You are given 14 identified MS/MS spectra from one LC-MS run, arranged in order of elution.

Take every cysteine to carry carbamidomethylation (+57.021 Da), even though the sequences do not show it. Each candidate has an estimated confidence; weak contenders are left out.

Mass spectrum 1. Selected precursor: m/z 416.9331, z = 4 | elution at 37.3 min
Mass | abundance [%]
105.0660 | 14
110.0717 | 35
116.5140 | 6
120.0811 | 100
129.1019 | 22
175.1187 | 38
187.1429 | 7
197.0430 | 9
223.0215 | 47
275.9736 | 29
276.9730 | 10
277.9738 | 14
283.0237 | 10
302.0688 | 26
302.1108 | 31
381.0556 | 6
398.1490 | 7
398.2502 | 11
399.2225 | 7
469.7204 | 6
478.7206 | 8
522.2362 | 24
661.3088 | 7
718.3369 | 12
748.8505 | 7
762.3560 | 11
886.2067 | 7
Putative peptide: SQEEFSGHTDFSHR picked at isotope +1 (high)
Chemical formula: C70H98N22O26 | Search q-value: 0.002 | Residues whose order the peaks leave open: S1-F5, G7-H8, D10-H13
What each peak is: 120.08 [Imm-F] | 175.12 [y1] | 110.07 [Imm-H] | 522.24 [y9^2+] | 762.36 [y6] | 478.72 [y8^2+] | 661.31 [y5] | 469.72 [y8-18^2+]

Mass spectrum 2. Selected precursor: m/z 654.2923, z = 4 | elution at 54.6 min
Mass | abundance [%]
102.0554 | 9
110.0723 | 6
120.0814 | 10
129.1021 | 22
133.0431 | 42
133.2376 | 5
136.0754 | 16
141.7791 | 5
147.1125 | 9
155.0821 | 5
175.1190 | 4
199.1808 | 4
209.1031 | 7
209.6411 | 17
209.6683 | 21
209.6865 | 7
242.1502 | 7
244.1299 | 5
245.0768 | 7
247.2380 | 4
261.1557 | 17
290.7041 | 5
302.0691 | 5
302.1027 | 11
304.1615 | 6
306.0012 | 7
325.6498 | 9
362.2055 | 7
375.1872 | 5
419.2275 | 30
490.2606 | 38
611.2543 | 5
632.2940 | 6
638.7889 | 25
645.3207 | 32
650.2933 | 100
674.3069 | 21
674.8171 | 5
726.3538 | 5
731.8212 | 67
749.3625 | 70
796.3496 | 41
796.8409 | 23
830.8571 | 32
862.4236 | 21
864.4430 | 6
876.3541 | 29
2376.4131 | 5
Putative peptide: IQHCLSHVEGDADECLVCAGTNK picked at isotope +1 (very high)
Chemical formula: C105H169N33O39S3 | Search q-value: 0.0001 | Residues whose order the peaks leave open: I1-Q2, H3-D11
What each peak is: 650.29 [y6] | 749.36 [y7] | 731.82 [b13^2+] | 133.04 [Imm-C(cam)] | 796.35 [b14^2+] | 490.26 [y5] | 419.23 [y4] | 876.35 [b15^2+] | 638.79 [b11^2+] | 129.10 [y1-18] | 674.31 [b12^2+] | 261.16 [y2] | 102.06 [Imm-E] | 325.65 [y6^2+] | 147.11 [y1] | 245.08 [internal-DE] | 242.15 [b2] | 362.21 [y3] | 110.07 [Imm-H] | 244.13 [y2-17] | 375.19 [y7^2+]

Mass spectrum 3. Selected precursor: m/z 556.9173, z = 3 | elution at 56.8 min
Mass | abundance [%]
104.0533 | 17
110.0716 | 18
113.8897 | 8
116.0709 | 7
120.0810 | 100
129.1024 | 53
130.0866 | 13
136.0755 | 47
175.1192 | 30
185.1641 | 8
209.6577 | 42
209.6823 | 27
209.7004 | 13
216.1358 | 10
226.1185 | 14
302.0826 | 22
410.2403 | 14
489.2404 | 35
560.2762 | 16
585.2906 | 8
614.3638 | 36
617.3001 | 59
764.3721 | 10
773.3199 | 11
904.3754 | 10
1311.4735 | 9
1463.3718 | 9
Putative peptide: DGEKVDEMFGAGEQR picked at isotope +1 (high)
Chemical formula: C68H106N20O27S | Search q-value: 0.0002 | Residues whose order the peaks leave open: D1-E7, G12-Q14
What each peak is: 120.08 [Imm-F] | 617.30 [y6] | 489.24 [y4] | 175.12 [y1] | 104.05 [Imm-M] | 560.28 [y5] | 773.32 [b7] | 904.38 [b8] | 764.37 [y7]

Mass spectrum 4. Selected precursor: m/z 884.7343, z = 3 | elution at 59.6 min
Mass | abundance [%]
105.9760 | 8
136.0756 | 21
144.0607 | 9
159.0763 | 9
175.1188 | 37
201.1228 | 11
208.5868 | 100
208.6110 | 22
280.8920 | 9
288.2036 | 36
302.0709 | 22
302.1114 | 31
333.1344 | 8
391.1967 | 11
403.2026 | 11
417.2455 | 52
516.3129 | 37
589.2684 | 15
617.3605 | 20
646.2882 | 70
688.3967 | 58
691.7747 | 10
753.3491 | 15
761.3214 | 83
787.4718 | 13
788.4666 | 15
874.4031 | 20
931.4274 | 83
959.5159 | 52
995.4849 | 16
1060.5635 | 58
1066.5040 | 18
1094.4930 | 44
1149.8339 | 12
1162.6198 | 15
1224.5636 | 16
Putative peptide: ASLTDHQLEASASGTSYGLDGGENNR picked at isotope +2 (very high)
Chemical formula: C107H168N34O45 | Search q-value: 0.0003 | Residues whose order the peaks leave open: A1-S2, L3-Q7, L8-E9, S11-A12, S13-S16, G22-E23
What each peak is: 931.43 [y9] | 761.32 [y7] | 646.29 [y6] | 1094.49 [y10] | 175.12 [y1] | 136.08 [Imm-Y] | 874.40 [y8] | 1066.50 [b10] | 1224.56 [b12] | 995.48 [b9] | 589.27 [y5] | 753.35 [b7] | 403.20 [y3] | 201.12 [internal-SL] | 159.08 [b2]

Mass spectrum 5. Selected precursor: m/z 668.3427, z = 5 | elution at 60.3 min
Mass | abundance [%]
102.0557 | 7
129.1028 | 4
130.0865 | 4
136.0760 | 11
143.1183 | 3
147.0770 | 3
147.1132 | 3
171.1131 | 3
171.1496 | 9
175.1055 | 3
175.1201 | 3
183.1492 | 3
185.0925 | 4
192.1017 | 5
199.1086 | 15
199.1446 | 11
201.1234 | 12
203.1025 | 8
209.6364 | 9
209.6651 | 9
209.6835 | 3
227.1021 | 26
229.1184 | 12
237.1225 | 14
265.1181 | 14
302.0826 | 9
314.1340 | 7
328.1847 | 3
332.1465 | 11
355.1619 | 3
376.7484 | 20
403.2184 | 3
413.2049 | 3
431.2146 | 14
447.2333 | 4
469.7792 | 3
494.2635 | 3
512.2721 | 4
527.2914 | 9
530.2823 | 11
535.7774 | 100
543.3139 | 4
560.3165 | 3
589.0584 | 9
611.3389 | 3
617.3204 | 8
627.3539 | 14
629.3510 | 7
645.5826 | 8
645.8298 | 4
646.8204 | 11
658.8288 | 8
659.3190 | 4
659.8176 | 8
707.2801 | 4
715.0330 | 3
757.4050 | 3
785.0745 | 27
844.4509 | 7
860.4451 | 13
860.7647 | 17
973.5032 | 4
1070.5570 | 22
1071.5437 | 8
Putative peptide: TTEVVVEPEPIEESKDDSVTVDADKPVRPR picked at isotope +1 (high)
Chemical formula: C142H234N38O54 | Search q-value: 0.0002 | Residues whose order the peaks leave open: P8-E9, P10-I11, E12-V19, T20-V21, A23-D24, K25-P29
What each peak is: 785.07 [y21^3+] | 376.75 [y6^2+] | 627.35 [y11^2+] | 431.21 [b4] | 860.45 [y23^3+] | 332.15 [b3] | 530.28 [b5] | 527.29 [y9^2+] | 203.10 [b2] | 102.06 [Imm-E] | 629.35 [b6] | 314.13 [b3-18] | 512.27 [b5-18] | 185.09 [b2-18] | 469.78 [y8^2+] | 328.18 [internal-EVV] | 715.03 [y19^3+] | 611.34 [b6-18] | 175.12 [y1] | 413.20 [b4-18] | 403.22 [a4] | 175.11 [a2]

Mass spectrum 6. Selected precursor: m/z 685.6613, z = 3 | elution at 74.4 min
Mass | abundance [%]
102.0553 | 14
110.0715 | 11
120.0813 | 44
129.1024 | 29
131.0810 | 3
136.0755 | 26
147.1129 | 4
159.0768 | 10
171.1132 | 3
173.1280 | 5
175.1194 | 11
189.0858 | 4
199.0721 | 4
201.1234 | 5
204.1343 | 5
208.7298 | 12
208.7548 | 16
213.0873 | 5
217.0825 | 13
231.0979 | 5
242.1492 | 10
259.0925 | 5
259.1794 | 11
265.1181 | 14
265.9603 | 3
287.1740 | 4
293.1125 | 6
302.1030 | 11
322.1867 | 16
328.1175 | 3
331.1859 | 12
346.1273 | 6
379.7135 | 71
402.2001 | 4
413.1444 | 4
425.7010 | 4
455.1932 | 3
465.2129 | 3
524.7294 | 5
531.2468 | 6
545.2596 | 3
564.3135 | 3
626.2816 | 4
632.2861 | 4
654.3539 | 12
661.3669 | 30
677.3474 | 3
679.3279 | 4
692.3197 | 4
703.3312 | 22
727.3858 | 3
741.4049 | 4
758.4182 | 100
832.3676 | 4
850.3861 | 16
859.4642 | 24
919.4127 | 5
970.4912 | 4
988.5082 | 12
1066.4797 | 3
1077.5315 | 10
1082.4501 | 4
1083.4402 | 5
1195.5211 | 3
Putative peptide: SAKDETAFSEETPPLEFR picked at isotope +1 (very high)
Chemical formula: C90H136N22O33 | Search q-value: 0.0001 | Residues whose order the peaks leave open: S1-A2, S9-E10, L15-E16
What each peak is: 758.42 [y6] | 379.71 [y6^2+] | 120.08 [Imm-F] | 661.37 [y5] | 859.46 [y7] | 703.33 [b7] | 850.39 [b8] | 322.19 [y2] | 102.06 [Imm-E] | 217.08 [internal-SE] | 331.19 [y5^2+] | 988.51 [y8] | 175.12 [y1] | 259.18 [a3] | 159.08 [b2] | 346.13 [internal-DET] | 531.25 [b5] | 213.09 [internal-ET-18] | 259.09 [internal-EE] | 231.10 [internal-ET] | 919.41 [b9-18] | 524.73 [b10-18^2+] | 402.20 [b4] | 679.33 [p-18^3+] | 632.29 [b6] | 425.70 [b8^2+] | 199.07 [internal-SE-18] | 741.40 [y6-17] | 189.09 [internal-SE-28] | 287.17 [b3] | 970.49 [y8-18] | 832.37 [b8-18] | 1066.48 [b10] | 1195.52 [b11] | 564.31 [y4] | 131.08 [a2]

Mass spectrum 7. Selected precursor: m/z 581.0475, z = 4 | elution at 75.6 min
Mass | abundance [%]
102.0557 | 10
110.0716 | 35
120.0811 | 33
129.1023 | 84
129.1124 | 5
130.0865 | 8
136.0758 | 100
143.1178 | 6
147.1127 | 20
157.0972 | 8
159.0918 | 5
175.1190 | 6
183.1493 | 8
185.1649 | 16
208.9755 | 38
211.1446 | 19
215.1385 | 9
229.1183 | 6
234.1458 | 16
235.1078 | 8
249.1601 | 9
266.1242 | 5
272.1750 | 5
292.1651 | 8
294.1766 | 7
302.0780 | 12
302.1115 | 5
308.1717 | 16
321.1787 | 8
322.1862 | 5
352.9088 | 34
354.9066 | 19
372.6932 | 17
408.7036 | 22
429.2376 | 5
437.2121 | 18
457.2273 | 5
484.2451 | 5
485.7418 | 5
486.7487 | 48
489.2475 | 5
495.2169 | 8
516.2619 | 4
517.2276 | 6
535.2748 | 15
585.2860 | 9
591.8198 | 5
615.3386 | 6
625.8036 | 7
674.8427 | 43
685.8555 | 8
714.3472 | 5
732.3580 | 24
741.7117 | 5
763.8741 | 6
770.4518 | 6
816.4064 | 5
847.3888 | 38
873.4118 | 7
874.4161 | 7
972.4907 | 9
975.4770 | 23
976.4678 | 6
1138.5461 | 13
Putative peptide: VGHALHELDPLYKDFTYSSK picked at isotope +1 (very high)
Chemical formula: C107H158N26O32 | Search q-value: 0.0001 | Residues whose order the peaks leave open: V1-G2, H3-H6
What each peak is: 136.08 [Imm-Y] | 129.10 [a2] | 486.75 [b9^2+] | 674.84 [y11^2+] | 847.39 [y7] | 110.07 [Imm-H] | 120.08 [Imm-F] | 732.36 [y6] | 975.48 [y8] | 147.11 [y1] | 211.14 [internal-PL] | 372.69 [b7^2+] | 234.15 [y2] | 308.17 [b6^2+] | 535.27 [b10^2+] | 1138.55 [y9] | 102.06 [Imm-E] | 585.29 [y5] | 972.49 [b9] | 183.15 [internal-PL-28] | 495.22 [internal-HELD] | 292.17 [internal-YK] | 321.18 [y3] | 157.10 [b2] | 130.09 [y1-17] | 229.12 [internal-LD] | 615.34 [b6] | 266.12 [internal-GHA] | 591.82 [b11^2+] | 484.25 [y4] | 322.19 [internal-HAL] | 429.24 [b8^2+] | 714.35 [y6-18]

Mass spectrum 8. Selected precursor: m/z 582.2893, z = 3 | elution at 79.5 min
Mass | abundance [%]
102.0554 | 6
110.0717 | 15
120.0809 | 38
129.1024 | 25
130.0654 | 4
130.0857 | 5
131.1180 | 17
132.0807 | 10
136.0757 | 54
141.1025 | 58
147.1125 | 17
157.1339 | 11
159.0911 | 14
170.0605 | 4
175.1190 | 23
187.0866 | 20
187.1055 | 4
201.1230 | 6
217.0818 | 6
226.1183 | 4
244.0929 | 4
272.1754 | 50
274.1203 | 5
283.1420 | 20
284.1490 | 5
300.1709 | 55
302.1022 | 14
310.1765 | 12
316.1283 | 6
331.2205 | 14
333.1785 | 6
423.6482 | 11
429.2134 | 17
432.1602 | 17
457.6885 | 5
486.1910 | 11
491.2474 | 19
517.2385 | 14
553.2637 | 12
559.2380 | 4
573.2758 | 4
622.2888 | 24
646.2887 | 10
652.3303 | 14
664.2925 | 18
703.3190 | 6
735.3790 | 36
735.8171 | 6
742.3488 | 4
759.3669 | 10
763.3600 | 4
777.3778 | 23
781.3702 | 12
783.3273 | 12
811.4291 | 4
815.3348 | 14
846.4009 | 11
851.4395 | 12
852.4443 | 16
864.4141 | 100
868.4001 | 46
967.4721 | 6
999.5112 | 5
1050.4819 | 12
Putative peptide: DKFGDTLVSEVNEYK picked at isotope +1 (very high)
Chemical formula: C77H118N18O28 | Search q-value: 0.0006 | Residues whose order the peaks leave open: D1-T6, N12-E13
What each peak is: 136.08 [Imm-Y] | 868.40 [y7] | 120.08 [Imm-F] | 129.10 [y1-18] | 777.38 [b7] | 664.29 [b6] | 147.11 [y1] | 652.33 [y5] | 781.37 [y6] | 553.26 [y4] | 310.18 [y2] | 759.37 [b7-18] | 646.29 [b6-18] | 967.47 [y8] | 102.06 [Imm-E] | 130.09 [y1-17] | 226.12 [b2-18] | 742.35 [y13-17^2+] | 763.36 [y6-18]

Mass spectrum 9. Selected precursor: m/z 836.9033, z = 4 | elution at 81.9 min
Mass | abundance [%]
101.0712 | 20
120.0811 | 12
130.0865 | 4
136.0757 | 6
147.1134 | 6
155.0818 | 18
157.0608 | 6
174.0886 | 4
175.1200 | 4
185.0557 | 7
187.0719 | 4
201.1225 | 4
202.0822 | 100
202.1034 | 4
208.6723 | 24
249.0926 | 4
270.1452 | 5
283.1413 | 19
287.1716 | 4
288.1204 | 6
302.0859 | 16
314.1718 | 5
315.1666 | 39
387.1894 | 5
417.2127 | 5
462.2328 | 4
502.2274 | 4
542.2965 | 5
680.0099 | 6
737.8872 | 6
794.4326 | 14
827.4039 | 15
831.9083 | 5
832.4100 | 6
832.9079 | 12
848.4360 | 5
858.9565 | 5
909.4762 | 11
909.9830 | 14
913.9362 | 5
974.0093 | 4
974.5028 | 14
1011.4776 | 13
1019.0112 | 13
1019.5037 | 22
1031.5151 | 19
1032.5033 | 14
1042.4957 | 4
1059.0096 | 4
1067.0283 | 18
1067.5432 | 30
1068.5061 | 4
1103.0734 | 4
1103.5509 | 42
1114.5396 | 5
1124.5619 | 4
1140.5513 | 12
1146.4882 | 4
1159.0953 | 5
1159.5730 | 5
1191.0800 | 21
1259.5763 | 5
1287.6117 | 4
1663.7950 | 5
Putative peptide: SNIFSNSNVTM(ox)ADETEINLSEEEKQKLEK picked at isotope +1 (high)
Chemical formula: C139H227N37O56S | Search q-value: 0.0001 | Residues whose order the peaks leave open: S1-N2, S5-N8, N18-E28
What each peak is: 202.08 [b2] | 315.17 [b3] | 1191.08 [y20^2+] | 101.07 [Imm-Q] | 1031.52 [y17^2+] | 1067.03 [y18^2+] | 827.40 [y21^3+] | 974.50 [y16^2+ iso1] | 794.43 [y13^2+] | 909.98 [y15^2+ iso1] | 1140.55 [y19^2+] | 120.08 [Imm-F] | 909.48 [y15^2+] | 185.06 [b2-17] | 147.11 [y1] | 832.41 [p-17^4+] | 737.89 [y12^2+] | 858.96 [y14^2+] | 387.19 [internal-EEK] | 201.12 [internal-VT] | 974.01 [y16^2+] | 130.09 [y1-17] | 187.07 [internal-AD] | 249.09 [internal-TM(ox)] | 462.23 [b4] | 174.09 [a2] | 287.17 [a3]

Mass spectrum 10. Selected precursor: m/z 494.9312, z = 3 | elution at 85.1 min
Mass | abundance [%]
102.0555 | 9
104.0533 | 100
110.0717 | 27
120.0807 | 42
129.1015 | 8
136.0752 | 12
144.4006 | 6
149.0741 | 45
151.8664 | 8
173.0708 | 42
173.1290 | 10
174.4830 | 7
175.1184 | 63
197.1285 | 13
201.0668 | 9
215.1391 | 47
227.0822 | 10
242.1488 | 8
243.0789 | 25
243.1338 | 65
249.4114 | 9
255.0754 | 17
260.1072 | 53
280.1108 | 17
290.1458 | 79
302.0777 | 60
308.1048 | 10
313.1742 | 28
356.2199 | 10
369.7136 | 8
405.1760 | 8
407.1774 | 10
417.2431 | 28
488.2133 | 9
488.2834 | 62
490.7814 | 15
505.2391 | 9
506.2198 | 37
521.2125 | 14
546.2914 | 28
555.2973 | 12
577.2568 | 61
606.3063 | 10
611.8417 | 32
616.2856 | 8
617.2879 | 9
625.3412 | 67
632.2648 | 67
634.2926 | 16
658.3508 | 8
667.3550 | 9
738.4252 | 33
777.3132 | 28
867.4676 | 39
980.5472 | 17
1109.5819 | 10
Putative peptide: MQLEIELHALER picked at isotope +1 (very high)
Chemical formula: C64H108N18O20S | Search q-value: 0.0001 | Residues whose order the peaks leave open: M1-Q2, L10-E11
What each peak is: 104.05 [Imm-M] | 625.34 [y5] | 243.13 [internal-LE] | 175.12 [y1] | 488.28 [y4] | 260.11 [b2] | 215.14 [internal-LE-28] | 867.47 [y7] | 738.43 [y6] | 611.84 [y10^2+] | 546.29 [y9-18^2+] | 417.24 [y3] | 313.17 [y5^2+] | 110.07 [Imm-H] | 243.08 [b2-17] | 980.55 [y8] | 490.78 [y8^2+] | 555.30 [y9^2+] | 1109.58 [y9] | 356.22 [internal-LEI] | 667.36 [y11-17^2+] | 102.06 [Imm-E] | 242.15 [internal-QL] | 369.71 [y6^2+]

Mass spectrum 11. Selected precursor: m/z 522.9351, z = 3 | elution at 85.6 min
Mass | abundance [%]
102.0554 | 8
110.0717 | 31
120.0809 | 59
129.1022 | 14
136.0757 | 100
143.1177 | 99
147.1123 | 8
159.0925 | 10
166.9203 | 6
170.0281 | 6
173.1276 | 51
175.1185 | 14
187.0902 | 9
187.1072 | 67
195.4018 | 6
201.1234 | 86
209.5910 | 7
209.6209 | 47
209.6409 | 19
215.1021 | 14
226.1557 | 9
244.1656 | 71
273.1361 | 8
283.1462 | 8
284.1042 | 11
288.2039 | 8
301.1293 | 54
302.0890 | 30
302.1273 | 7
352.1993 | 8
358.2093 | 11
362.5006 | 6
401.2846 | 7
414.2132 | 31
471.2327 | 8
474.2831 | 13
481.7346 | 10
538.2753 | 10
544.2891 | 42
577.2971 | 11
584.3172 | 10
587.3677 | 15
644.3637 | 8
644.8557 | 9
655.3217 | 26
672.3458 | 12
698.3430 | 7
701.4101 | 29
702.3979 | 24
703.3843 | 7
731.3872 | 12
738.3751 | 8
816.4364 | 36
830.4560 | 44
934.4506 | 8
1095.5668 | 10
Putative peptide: GIYHLFYQWNPK picked at isotope +1 (very high)
Chemical formula: C78H104N18O17 | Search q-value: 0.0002 | Residues whose order the peaks leave open: G1-I2, Y3-H4
What each peak is: 136.08 [Imm-Y] | 143.12 [a2] | 244.17 [y2] | 120.08 [Imm-F] | 301.13 [internal-YH] | 544.29 [y4] | 414.21 [internal-IYH] | 110.07 [Imm-H] | 655.32 [y5-17] | 129.10 [y1-18] | 672.35 [y5] | 731.39 [b6] | 358.21 [y3] | 1095.57 [y8] | 159.09 [Imm-W] | 584.32 [b5] | 226.16 [y2-18] | 471.23 [b4] | 273.14 [internal-YH-28] | 147.11 [y1] | 698.34 [y10^2+]

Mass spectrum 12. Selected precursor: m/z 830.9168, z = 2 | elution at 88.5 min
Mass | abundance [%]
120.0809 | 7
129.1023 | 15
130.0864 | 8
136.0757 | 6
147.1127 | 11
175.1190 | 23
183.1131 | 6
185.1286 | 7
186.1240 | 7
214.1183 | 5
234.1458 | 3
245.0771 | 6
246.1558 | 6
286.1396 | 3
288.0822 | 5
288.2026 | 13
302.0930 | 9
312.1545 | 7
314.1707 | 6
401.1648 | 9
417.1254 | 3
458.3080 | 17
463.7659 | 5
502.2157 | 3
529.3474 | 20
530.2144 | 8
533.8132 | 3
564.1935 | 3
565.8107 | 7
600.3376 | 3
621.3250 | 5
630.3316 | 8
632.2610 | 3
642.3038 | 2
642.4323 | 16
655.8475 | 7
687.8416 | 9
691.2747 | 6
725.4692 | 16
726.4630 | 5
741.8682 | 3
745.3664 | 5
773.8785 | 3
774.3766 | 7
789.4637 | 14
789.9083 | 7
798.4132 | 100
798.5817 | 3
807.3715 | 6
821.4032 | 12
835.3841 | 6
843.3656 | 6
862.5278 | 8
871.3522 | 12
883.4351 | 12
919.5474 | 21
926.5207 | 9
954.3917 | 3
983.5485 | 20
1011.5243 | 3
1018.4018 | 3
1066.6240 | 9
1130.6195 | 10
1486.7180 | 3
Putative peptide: LGDDEFGHM(ox)LAGILR picked at isotope +1 (very high)
Chemical formula: C72H114N20O23S | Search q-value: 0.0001 | Residues whose order the peaks leave open: G12-I13
What each peak is: 798.41 [p-64^2+] | 175.12 [y1] | 919.55 [y9-64] | 529.35 [y5] | 983.55 [y9] | 458.31 [y4] | 642.43 [y6] | 725.47 [y7-64] | 789.46 [y7] | 288.20 [y2] | 871.35 [b8] | 821.40 [p-18^2+] | 1130.62 [y10] | 687.84 [y12^2+] | 401.16 [b4] | 926.52 [y8] | 862.53 [y8-64] | 630.33 [y11^2+] | 530.21 [b5] | 185.13 [internal-LA] | 565.81 [y10^2+] | 655.85 [y12-64^2+] | 120.08 [Imm-F] | 774.38 [y14^2+ iso1] | 843.37 [a8] | 245.08 [internal-DE] | 621.33 [y11-18^2+] | 288.08 [internal-GDD] | 463.77 [y8^2+] | 745.37 [y13^2+] | 286.14 [b3] | 502.22 [a5] | 773.88 [y14^2+] | 1018.40 [b9] | 741.87 [y14-64^2+] | 417.13 [internal-GDDE] | 533.81 [y10-64^2+] | 954.39 [b9-64]

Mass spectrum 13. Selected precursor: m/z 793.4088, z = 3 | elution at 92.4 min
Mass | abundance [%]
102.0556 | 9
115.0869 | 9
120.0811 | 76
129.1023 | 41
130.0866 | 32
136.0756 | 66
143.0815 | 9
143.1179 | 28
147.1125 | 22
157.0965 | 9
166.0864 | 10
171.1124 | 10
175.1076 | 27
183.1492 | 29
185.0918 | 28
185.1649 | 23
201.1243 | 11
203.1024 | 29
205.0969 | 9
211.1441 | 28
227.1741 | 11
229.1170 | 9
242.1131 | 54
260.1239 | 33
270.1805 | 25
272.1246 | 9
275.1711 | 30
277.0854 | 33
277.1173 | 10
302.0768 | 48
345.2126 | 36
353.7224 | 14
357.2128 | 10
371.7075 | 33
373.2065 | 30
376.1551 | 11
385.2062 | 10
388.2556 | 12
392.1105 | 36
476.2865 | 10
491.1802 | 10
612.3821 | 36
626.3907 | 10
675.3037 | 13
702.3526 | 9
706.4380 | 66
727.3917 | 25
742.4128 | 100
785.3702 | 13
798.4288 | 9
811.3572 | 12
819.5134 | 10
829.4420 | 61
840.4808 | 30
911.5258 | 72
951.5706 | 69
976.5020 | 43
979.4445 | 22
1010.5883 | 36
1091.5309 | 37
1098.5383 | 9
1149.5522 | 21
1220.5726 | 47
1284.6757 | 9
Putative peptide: AAELKDVLAVM(ox)EDFSPEQLGAK picked at isotope +1 (very high)
Chemical formula: C104H169N25O36S | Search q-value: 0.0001 | Residues whose order the peaks leave open: K5-V7, P16-Q18, G20-A21
What each peak is: 742.41 [y7] | 120.08 [Imm-F] | 911.53 [b9] | 829.44 [y8] | 1220.57 [y11] | 976.50 [y9] | 129.10 [y1-18] | 1091.53 [y10] | 1010.59 [b10] | 392.11 [internal-M(ox)ED] | 277.09 [internal-M(ox)E] | 371.71 [y7^2+] | 130.09 [y1-17] | 275.17 [y3] | 840.48 [b8] | 185.09 [internal-SP] | 143.12 [internal-AV-28] | 727.39 [b7] | 147.11 [y1] | 675.30 [y12-18^2+] | 388.26 [y4] | 376.16 [internal-VM(ox)E] | 201.12 [y2-17] | 171.11 [internal-AV] | 385.21 [b4] | 491.18 [internal-VM(ox)ED] | 357.21 [a4] | 272.12 [b3] | 102.06 [Imm-E] | 143.08 [b2] | 157.10 [internal-SP-28] | 115.09 [a2]

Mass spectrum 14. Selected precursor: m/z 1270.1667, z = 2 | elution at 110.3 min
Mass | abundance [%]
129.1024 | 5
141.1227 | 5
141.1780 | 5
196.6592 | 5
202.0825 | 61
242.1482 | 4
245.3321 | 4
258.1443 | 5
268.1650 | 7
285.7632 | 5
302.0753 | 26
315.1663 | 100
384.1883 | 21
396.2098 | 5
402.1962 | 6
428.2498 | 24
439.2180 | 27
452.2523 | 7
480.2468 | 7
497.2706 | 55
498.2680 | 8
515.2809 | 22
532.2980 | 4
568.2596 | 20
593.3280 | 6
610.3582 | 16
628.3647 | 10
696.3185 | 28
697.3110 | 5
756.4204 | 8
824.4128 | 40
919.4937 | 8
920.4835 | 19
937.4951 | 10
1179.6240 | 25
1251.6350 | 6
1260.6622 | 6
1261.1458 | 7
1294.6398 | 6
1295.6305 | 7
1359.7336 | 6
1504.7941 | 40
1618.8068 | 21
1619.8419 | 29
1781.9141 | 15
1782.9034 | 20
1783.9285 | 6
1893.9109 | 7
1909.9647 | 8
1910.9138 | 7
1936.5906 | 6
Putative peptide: SNLLSIQYNPIDEIIKQEYEK picked at isotope +2 (very high)
Chemical formula: C114H181N27O38 | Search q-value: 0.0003 | Residues whose order the peaks leave open: S1-N2, P10-I11, E13-I14, Y19-K21
What each peak is: 315.17 [b3] | 202.08 [b2] | 497.27 [b5-18] | 1504.79 [y12] | 824.41 [y6] | 696.32 [y5] | 439.22 [y3] | 1179.62 [y9] | 428.25 [b4] | 515.28 [b5] | 568.26 [y4] | 1782.90 [y14 iso1] | 610.36 [b6-18] | 1781.91 [y14] | 628.36 [b6] | 937.50 [y7] | 919.49 [b8] | 1909.96 [y15] | 756.42 [b7] | 1294.64 [y10] | 129.10 [y1-18] | 258.14 [y2-18] | 242.15 [internal-IQ]

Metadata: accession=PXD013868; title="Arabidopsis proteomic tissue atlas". Sample from Arabidopsis thaliana. Protein cleavage by trypsin. Data were collected with HCD fragmentation on Q Exactive HF.